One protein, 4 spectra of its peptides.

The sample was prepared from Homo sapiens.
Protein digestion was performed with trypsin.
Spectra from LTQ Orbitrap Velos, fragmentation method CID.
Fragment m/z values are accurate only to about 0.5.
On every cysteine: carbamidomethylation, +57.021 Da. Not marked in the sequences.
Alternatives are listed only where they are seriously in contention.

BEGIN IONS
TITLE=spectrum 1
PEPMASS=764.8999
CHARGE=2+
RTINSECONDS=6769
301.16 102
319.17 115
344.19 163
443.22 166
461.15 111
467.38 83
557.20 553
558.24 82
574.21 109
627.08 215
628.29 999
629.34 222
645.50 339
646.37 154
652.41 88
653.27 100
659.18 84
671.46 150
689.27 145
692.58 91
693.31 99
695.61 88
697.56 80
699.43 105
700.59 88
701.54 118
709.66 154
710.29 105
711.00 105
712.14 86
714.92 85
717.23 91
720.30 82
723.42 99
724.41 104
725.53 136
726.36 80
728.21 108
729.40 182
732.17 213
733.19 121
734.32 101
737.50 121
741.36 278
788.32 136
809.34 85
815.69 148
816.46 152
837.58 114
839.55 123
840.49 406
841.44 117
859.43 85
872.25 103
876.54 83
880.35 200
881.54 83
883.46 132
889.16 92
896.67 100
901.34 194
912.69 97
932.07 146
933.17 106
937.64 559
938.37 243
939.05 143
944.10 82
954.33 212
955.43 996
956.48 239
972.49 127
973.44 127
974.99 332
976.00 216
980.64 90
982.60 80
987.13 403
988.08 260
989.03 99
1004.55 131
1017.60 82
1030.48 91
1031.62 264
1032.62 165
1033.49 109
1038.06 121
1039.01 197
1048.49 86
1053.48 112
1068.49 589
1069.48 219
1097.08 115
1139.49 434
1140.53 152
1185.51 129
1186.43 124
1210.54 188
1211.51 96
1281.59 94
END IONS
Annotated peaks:
y2	344.19
y3	443.22
y4	557.20
y5	628.29
y6	741.36
y7	840.49
y8	955.43
y9	1068.49
y10	1139.49
y11	1210.54
y12	1281.59
b5	461.15
b6	574.21
b7	689.27
b8	788.32
b9	901.34
b12	1185.51
y8-NH3	938.37
b10-H2O	954.33
y4 isotope	558.24
y5 isotope	629.34
y7 isotope	841.44
y8 isotope	956.48
y9 isotope	1069.48
y10 isotope	1140.53
y11 isotope	1211.51
Assignment: CSAAALDVLANVYR(+6.02)
How sure: 0.99

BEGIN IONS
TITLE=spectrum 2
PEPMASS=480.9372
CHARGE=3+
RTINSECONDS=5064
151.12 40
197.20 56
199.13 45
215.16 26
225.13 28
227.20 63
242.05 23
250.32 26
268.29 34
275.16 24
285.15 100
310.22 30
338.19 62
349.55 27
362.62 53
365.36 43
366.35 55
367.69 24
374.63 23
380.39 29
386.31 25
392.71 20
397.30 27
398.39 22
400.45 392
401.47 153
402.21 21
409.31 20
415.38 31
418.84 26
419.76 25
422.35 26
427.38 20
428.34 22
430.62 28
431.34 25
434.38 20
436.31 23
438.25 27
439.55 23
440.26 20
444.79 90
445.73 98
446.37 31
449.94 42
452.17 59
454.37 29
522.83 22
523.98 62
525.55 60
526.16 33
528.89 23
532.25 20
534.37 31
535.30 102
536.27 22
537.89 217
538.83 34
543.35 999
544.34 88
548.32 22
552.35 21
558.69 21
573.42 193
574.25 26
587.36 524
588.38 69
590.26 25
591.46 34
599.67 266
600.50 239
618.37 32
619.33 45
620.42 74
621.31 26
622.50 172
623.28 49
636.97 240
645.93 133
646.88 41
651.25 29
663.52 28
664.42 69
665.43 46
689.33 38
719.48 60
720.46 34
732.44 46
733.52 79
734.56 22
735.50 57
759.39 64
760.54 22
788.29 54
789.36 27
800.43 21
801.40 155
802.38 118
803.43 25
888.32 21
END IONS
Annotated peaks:
y1	151.12
y4	535.30
y5	664.42
y6	801.40
y8++	543.35
y9++	599.67
y9+++	400.45
b10++	645.93
b7-H2O++	444.79
b8-H2O++	537.89
b9-H2O++	587.36
b10-H2O++	636.97
y4 isotope	536.27
Assignment: ELLFHHEWVVK(+4.03)
How sure: 0.99

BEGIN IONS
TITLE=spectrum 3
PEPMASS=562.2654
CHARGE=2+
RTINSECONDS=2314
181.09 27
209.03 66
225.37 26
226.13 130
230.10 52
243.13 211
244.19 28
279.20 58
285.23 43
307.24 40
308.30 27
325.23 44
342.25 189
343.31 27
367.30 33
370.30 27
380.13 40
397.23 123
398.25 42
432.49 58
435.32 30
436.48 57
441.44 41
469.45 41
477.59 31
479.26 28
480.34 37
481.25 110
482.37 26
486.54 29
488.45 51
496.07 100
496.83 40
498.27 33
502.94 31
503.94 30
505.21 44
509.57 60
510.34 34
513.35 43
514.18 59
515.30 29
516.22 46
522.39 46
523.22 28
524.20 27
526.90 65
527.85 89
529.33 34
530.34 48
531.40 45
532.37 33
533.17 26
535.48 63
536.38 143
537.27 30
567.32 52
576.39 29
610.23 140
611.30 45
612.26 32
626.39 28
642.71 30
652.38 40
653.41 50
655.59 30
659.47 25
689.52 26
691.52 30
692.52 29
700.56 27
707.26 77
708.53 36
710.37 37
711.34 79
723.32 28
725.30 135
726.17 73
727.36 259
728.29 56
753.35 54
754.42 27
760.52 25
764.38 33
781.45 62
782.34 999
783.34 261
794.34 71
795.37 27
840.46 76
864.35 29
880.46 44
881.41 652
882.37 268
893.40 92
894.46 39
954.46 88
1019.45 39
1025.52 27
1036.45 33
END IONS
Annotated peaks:
y1	181.09
y2	367.30
y3	481.25
y4	610.23
y5	725.30
y6	782.34
y7	881.41
b2	243.13
b3	342.25
b5	514.18
y6-H2O	764.38
y7-NH3	864.35
b2-NH3	226.13
b3-NH3	325.23
y3 isotope	482.37
y4 isotope	611.30
y5 isotope	726.17
y6 isotope	783.34
y7 isotope	882.37
Assignment: NQVGDENWR(+6.02)
How sure: 0.99

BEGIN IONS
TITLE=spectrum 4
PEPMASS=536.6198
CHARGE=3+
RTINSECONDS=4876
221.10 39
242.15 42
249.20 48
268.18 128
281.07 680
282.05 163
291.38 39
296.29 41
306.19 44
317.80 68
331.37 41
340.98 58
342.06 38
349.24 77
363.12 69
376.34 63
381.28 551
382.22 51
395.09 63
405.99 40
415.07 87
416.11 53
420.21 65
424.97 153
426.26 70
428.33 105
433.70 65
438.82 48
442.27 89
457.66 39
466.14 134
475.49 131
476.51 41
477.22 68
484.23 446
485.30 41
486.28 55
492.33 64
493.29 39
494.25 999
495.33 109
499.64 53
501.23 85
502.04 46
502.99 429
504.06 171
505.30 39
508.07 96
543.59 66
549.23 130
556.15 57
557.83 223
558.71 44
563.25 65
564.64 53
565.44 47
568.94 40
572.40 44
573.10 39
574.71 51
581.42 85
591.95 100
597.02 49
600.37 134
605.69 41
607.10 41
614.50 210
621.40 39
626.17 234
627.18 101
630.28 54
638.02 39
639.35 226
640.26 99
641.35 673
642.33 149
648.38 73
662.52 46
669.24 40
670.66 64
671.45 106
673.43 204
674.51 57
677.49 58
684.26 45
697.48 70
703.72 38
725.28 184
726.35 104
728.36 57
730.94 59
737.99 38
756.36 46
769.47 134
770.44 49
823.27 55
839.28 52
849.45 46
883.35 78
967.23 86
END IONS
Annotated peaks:
y2	268.18
y3	381.28
y4	494.25
y5	641.35
y6	769.47
y7++	442.27
b4	395.09
b5	466.14
b6	626.17
b7	725.28
b8	839.28
b9++	484.23
b10++	557.83
b11++	614.50
b10-NH3++ or b10-H2O++	549.23
y3 isotope	382.22
y4 isotope	495.33
b6 isotope	627.18
y5 isotope	642.33
b7 isotope	726.35
y6 isotope	770.44
Assignment: SHAVACVNQFIISR(+6.02)
How sure: 0.99

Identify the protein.
Transportin-1 (TNPO1, Q92973).

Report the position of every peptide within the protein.
SHAVACVNQFIISR (200-213), CSAAALDVLANVYR (386-399), ELLFHHEWVVK (412-422), NQVGDENWR (870-878).

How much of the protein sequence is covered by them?
In residues: 48 of 898, or 5%.